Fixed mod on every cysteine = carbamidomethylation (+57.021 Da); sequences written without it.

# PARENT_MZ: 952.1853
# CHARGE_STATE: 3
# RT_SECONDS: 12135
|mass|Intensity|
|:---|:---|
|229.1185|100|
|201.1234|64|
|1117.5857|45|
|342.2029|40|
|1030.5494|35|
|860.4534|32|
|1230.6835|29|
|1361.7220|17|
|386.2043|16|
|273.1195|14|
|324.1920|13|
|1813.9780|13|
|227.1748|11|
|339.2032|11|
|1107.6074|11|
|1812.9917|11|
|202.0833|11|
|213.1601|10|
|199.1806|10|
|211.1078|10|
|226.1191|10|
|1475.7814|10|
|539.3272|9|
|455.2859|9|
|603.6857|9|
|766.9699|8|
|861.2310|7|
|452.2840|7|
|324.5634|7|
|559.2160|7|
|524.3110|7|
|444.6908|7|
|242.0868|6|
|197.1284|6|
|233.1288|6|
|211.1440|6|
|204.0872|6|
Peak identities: 860.45 [y8]; 1030.55 [y10]; 1117.59 [y11]; 1230.68 [y12]; 1361.72 [y13]; 1812.99 [y17]; 229.12 [b2]; 342.20 [b3]; 455.29 [b4]; 211.11 [b2-H2O]; 324.19 [b3-H2O]; 524.31 [b5-H2O]; 201.12 [a2]; 199.18 [IL-CO internal]; 202.08 [NS internal]; 213.16 [VI internal]; 226.12 [PQ internal]; 227.17 [IL internal]; 273.12 [SGGA internal]; 339.20 [PQL internal]; 386.20 [AINS internal]; 452.28 [PQLL internal]
Ranked matches:
* EVILSGGAINSPQLLMLSGIGNADDLKK picked at isotope +1 | 45%
* EVILSGGAINSPQ[Deamidated]LLMLSGIGNADDLKK | 30%
* EVILSGGAIN[Deamidated]SPQLLMLSGIGNADDLKK | 15%
Observed mass: 2853.534 Da (M+1 peak)

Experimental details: Sample organism: Homo sapiens. Sample details: material: colon mucosa biopsy; clinical group: rheumatoid arthritis, gastrointestinal healthy; method: label-free LC-MS/MS, Q Exactive Plus, positive DDA. The sample was digested using trypsin. Fragmentation type: HCD.